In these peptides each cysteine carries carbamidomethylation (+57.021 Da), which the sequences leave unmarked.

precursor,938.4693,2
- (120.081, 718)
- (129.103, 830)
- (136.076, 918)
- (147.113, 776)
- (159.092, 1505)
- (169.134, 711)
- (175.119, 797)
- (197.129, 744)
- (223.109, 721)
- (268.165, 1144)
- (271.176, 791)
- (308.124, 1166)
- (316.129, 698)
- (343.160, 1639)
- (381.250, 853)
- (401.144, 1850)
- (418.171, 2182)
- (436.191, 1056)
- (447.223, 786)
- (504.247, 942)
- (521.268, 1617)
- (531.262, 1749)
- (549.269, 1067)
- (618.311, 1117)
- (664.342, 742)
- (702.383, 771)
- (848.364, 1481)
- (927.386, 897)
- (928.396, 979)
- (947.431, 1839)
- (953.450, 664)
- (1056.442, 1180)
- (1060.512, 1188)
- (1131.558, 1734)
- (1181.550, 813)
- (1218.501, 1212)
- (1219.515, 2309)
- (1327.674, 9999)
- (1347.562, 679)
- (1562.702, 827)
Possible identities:
#1 SYGAGLPVAIVDDQDEVK (prob. 99%)
Monoisotopic mass: 1874.9262 Da; Share of listed intensity explained: 58%; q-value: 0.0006; Neutral mass: 1874.924 Da; Cleavage: one end was not made by the enzyme; Order taken from the database: S1-G3, A4-L6, P7-V8, Q14-V17
Peaks accounted for: 129.103 -> y1-H2O, 136.076 -> immonium Y, 147.113 -> y1, 169.134 -> int PV-CO, 197.129 -> int PV, 223.109 -> a2, 268.165 -> int GLP, 308.124 -> b3, 381.250 -> int LPVA, 418.171 -> b5-H2O, 531.262 -> b6-H2O, 549.269 -> b6, 618.311 -> y5, 664.342 -> y12²⁺, 848.364 -> y7, 947.431 -> y8, 1060.512 -> y9, 1131.558 -> y10, 1327.674 -> y12

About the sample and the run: The peptides come from proteins digested with trypsin. Frag. method: HCD.